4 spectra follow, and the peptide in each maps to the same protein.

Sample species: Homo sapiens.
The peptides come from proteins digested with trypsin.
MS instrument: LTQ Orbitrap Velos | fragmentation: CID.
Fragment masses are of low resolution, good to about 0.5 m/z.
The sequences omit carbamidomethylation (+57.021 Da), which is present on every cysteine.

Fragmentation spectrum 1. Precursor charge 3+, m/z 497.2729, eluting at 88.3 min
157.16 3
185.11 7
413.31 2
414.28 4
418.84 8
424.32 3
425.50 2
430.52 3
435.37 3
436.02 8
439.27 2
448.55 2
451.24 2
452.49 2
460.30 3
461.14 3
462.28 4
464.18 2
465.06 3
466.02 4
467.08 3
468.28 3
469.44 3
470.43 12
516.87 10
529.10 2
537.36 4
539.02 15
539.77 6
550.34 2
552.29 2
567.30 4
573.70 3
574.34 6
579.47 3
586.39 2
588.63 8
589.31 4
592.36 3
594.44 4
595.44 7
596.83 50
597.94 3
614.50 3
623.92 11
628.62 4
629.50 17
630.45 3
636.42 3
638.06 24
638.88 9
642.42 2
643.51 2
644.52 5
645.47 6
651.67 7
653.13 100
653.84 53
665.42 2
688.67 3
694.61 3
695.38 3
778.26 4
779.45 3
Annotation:
414.28,y4
642.42,y6
418.84,y8^2
596.83,y11^2
413.31,b4
539.02,b10^2
157.16,a2
653.13,y12^2 or b13^2
Top candidate: ALLDLQGHLDAASR(+10)
Match probability: 0.99
Other possibilities: none

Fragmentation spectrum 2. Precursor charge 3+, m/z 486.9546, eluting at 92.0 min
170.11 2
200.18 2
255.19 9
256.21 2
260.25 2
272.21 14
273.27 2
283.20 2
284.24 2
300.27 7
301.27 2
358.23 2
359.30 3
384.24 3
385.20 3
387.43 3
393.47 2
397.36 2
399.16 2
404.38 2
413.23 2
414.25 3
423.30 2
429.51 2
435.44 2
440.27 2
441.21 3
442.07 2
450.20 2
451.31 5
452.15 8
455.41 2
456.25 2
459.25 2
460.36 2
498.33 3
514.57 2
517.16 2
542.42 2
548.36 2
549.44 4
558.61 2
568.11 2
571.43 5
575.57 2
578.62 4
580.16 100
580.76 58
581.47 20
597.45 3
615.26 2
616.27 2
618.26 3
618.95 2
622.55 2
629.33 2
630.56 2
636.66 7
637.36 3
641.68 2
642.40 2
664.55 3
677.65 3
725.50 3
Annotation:
597.45,y5
725.50,y6
580.16,y10^2
300.27,b2
581.47,b10^2
272.21,a2
Top candidate: WLPTHVQVTVLR(+10)
Match probability: 0.99
Other possibilities: none

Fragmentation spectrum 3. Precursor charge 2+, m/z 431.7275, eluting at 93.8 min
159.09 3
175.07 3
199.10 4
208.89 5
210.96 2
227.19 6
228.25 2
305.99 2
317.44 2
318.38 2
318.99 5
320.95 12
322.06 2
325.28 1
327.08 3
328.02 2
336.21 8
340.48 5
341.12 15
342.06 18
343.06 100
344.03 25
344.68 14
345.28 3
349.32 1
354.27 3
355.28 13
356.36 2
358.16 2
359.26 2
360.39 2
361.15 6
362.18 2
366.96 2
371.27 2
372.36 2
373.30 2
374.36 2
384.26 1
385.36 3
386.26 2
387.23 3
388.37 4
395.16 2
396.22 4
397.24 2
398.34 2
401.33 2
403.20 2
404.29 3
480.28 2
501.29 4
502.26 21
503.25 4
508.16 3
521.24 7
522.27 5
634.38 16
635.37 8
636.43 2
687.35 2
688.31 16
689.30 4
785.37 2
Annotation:
355.28,y3
502.26,y4
688.31,y5
344.68,y5^2
175.07,b2
361.15,b3
508.16,b4
343.06,b3-H2O
159.09,immonium W
356.36,y3 M+1
362.18,b3 M+1
503.25,y4 M+1
689.30,y5 M+1
Top candidate: SSWFGLR(+10)
Match probability: 0.95
Other possibilities: none

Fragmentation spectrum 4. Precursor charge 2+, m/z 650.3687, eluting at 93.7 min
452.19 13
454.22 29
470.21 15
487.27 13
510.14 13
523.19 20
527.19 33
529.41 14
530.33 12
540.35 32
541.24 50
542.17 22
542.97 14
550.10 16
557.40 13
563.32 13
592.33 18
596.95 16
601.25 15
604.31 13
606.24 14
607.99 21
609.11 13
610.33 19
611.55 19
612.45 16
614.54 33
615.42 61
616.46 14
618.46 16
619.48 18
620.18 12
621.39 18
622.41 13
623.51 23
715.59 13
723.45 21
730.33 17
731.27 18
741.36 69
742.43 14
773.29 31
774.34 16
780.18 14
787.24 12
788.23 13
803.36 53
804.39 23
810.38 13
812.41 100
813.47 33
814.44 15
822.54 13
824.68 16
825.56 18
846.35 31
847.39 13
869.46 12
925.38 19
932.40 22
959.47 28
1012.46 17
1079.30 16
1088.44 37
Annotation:
454.22,y4
541.24,y5
741.36,y7
812.41,y8
925.38,y9
1012.46,y10
563.32,y11^2
846.35,b9
523.19,y5-H2O
470.21,b5-H2O
542.17,y5 M+1
742.43,y7 M+1
813.47,y8 M+1
847.39,b9 M+1
Top candidate: SSLSIALSSGLEK(+8)
Match probability: 0.99
Other possibilities: none

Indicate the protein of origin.
Rab11 family-interacting protein 5 (RAB11FIP5, Q9BXF6).

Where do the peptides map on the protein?
WLPTHVQVTVLR (16-27), ALLDLQGHLDAASR (320-333), SSWFGLR (507-513), SSLSIALSSGLEK (546-558).

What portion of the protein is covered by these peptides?
In residues: 46 of 653, or 7%.